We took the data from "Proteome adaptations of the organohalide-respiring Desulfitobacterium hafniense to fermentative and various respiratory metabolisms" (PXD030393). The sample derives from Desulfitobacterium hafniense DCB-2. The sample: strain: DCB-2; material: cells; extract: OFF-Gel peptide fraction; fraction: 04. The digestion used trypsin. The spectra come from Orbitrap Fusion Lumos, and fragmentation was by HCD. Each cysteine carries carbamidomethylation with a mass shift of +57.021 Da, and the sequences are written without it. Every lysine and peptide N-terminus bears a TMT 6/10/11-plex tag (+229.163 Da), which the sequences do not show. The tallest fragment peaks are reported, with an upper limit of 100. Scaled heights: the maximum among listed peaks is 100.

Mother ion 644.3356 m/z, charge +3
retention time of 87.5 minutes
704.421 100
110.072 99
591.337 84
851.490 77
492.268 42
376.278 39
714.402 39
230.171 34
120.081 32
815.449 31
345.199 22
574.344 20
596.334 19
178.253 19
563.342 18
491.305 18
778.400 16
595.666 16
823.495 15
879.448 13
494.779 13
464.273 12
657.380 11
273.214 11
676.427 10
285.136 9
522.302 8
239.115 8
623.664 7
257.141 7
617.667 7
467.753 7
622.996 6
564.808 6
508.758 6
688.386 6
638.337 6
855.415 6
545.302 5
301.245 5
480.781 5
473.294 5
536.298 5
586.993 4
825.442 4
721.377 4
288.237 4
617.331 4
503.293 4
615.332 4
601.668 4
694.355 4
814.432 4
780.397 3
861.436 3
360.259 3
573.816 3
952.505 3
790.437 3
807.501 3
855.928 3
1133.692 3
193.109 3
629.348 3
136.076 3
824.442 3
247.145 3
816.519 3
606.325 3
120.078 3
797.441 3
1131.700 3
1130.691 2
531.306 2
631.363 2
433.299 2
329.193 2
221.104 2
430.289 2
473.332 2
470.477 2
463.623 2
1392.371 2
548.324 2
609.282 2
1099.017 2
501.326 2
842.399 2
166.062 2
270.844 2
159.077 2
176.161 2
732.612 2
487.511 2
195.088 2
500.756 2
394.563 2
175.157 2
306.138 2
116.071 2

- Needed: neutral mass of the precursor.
  With 1.00728 as the proton mass, (m/z − 1.00728) × 3 = 1929.985 Da.

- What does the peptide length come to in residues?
  Number of residues: 12.

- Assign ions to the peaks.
  110.072 is imm H | 120.081 is imm F | 159.077 is internal TG | 221.104 is internal HT-H2O | 230.171 is intact tag | 239.115 is internal HT | 247.145 is internal FV | 257.141 is internal FH-CO | 285.136 is internal FH | 345.199 is b1 | 376.278 is y1 | 464.273 is a2 | 473.294 is y2-H2O | 491.305 is y2 | 492.268 is b2 | 494.779 is b6²⁺ | 536.298 is b7-H2O²⁺ | 545.302 is b7²⁺ | 563.342 is a3 | 564.808 is b8-H2O²⁺ | 573.816 is b8²⁺ | 574.344 is y3-CH4SO | 591.337 is b3 | 638.337 is y3 | 676.427 is a4 | 704.421 is b4 | 721.377 is y4-CH4SO | 778.400 is y5-CH4SO | 823.495 is a5 | 842.399 is y5 | 851.490 is b5 | 879.448 is y6-CH4SO

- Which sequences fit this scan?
  DFVIFHTGM(ox)M(ox)DK (prob. 99%)

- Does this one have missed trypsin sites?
  The peptide contains none.

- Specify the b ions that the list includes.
  b1, b2, b3, b4, b5, b6, b7 and b8.

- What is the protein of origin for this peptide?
  Cyclase family protein (Dhaf_0509, B8FU27), residues 80 to 91.